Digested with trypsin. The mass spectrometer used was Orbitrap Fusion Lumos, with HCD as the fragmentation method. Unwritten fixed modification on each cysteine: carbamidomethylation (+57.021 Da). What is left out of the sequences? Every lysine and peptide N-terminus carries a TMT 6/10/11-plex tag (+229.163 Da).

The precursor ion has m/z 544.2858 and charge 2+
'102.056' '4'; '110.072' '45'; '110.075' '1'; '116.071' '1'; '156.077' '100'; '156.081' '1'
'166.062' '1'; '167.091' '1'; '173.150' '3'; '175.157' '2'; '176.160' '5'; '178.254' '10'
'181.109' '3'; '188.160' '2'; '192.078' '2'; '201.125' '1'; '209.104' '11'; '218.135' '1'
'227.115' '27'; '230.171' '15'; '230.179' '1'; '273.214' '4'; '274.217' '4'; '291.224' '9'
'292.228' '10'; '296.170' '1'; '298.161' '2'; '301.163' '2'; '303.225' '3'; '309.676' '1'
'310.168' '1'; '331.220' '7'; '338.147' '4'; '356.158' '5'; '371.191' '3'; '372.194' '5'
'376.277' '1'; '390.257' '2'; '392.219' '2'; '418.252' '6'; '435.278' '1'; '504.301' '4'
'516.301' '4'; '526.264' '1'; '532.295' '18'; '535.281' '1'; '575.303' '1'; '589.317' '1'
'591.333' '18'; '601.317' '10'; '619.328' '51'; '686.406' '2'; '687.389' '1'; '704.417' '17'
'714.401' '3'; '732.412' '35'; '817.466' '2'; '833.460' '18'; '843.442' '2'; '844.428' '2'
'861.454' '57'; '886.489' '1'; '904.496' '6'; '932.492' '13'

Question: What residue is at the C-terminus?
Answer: Residue: histidine (H).

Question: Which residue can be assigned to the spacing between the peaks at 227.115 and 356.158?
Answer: Here the gap is 129.043, a match for glutamate (E) with its residue mass of 129.043.

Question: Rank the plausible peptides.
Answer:
* TSNSLEAH (prob. 0.99)

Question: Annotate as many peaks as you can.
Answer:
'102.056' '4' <imm E>; '110.072' '45' <imm H>; '110.075' '1' <?>; '116.071' '1' <?>; '156.077' '100' <y1>; '156.081' '1' <?>
'166.062' '1' <?>; '167.091' '1' <?>; '173.150' '3' <?>; '175.157' '2' <?>; '176.160' '5' <?>; '178.254' '10' <?>
'181.109' '3' <?>; '188.160' '2' <?>; '192.078' '2' <?>; '201.125' '1' <int. SL>; '209.104' '11' <y2-H2O>; '218.135' '1' <?>
'227.115' '27' <y2>; '230.171' '15' <cleaved tag>; '230.179' '1' <?>; '273.214' '4' <?>; '274.217' '4' <?>; '291.224' '9' <?>
'292.228' '10' <?>; '296.170' '1' <?>; '298.161' '2' <?>; '301.163' '2' <?>; '303.225' '3' <a1>; '309.676' '1' <?>
'310.168' '1' <?>; '331.220' '7' <b1>; '338.147' '4' <y3-H2O>; '356.158' '5' <y3>; '371.191' '3' <?>; '372.194' '5' <?>
'376.277' '1' <?>; '390.257' '2' <a2>; '392.219' '2' <?>; '418.252' '6' <b2>; '435.278' '1' <?>; '504.301' '4' <a3>
'516.301' '4' <?>; '526.264' '1' <?>; '532.295' '18' <b3>; '535.281' '1' <p-H2O 2+>; '575.303' '1' <?>; '589.317' '1' <?>
'591.333' '18' <a4>; '601.317' '10' <b4-H2O>; '619.328' '51' <b4>; '686.406' '2' <?>; '687.389' '1' <?>; '704.417' '17' <a5>
'714.401' '3' <b5-H2O>; '732.412' '35' <b5>; '817.466' '2' <?>; '833.460' '18' <a6>; '843.442' '2' <b6-H2O>; '844.428' '2' <b6-NH3>
'861.454' '57' <b6>; '886.489' '1' <?>; '904.496' '6' <a7>; '932.492' '13' <b7>

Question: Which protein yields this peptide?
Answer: Pyruvate, phosphate dikinase (Dhaf_4251, B8FUI7), residues 308 to 315.

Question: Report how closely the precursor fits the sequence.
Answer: The calculated m/z is 544.2827, so the error is +5.7 ppm.